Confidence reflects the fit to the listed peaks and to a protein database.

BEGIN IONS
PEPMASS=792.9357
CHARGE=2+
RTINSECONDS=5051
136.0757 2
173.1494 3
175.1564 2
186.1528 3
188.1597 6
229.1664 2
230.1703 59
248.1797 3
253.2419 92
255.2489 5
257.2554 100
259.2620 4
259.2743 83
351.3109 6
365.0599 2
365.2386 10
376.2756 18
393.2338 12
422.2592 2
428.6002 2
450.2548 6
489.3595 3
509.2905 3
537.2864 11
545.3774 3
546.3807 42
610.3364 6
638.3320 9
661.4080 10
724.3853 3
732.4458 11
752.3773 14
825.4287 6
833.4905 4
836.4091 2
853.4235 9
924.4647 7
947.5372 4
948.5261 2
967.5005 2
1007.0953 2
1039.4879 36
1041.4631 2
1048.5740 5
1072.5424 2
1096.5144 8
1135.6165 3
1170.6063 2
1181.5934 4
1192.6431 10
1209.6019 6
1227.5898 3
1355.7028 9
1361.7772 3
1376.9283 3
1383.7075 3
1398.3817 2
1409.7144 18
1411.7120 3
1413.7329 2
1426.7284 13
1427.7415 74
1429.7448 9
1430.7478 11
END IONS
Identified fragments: 376.2756 y1 +K(tmt), 489.3595 y2 +L, 546.3807 y3 +G, 661.4080 y4 +D, 732.4458 y5 +A, 833.4905 y6 +T, 947.5372 y7 +N, 1048.5740 y8 +T, 1135.6165 y9 +S, 1192.6431 y10 +G, 393.2338 b1 +(tmt)-Y, 450.2548 b2 +G, 537.2864 b3 +S, 638.3320 b4 +T, 752.3773 b5 +N, 853.4235 b6 +T, 924.4647 b7 +A, 1039.4879 b8 +D, 1096.5144 b9 +G, 1209.6019 b10 +L, 365.2386 a1, 422.2592 a2, 509.2905 a3, 610.3364 a4, 724.3853 a5, 825.4287 a6, 1181.5934 a10, 136.0757 Imm-Y, 230.1703 whole tag
Proposed sequence: (tmt)-YGSTNTADGLK(tmt) (confident)
PTMs: a TMT 6/10/11-plex tag on the N-terminus and a TMT 6/10/11-plex tag on K11; Chemical formula: C63[13C]8H115N15[15N]2O23; Error: +0.5 ppm; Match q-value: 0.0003; Taxon: Mytilus galloprovincialis; Order not fixed by the main ion series: none

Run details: Organism(s): Mytilus galloprovincialis. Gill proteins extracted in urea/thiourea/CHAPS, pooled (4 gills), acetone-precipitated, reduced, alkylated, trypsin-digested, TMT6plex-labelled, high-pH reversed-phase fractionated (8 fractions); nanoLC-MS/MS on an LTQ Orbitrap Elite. Sample details: run type: fraction series; material: gills; mixed conditions: control, solvent control (acetone) and TDCPP 10 µg/L at 7 and 28 days; extract: high pH reversed-phase peptide fraction; fraction: fraction 4. The proteins underwent trypsin digestion. Analysis was carried out on LTQ Orbitrap Elite.